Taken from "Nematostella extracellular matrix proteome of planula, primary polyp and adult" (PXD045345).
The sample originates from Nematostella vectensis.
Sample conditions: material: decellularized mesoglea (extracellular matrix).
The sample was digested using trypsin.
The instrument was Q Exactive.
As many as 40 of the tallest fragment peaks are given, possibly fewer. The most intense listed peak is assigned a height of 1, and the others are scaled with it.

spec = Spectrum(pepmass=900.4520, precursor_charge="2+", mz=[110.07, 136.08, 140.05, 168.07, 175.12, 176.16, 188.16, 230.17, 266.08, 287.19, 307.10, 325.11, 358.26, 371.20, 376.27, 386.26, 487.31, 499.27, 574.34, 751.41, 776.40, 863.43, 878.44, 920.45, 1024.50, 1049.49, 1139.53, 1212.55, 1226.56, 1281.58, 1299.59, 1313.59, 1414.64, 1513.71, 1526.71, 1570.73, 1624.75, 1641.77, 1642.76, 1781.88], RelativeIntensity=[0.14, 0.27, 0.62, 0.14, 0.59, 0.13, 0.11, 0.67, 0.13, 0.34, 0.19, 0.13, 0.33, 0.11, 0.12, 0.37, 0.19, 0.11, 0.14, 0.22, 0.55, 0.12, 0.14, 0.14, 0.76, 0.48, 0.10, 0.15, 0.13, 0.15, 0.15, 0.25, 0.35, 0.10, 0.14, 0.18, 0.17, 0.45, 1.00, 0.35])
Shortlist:
#1 [TMT6plex]-GVTSSDSGEYSLNVR, 99%
Mods: a TMT 6/10/11-plex tag on the N-terminus; Elemental formula: C72[13C]4H123N20[15N]O29; Monoisotopic mass: 1798.8900 Da; Precursor error: -0.3 ppm; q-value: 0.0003; Organism: Nematostella vectensis; Neutral mass: 1798.889 Da; Residues the ladder does not order: L12-N13
Assigned peaks:
136.08  imm Y
175.12  y1
230.17  tag ion
287.19  b1
358.26  a2
371.20  y3-NH3
386.26  b2
487.31  b3
574.34  b4
751.41  y6
776.40  b6
863.43  b7
920.45  b8
1024.50  y9
1049.49  b9
1139.53  y10
1212.55  b10
1226.56  y11
1281.58  b11-H2O
1299.59  b11
1313.59  y12
1414.64  y13
1513.71  y14
1526.71  b13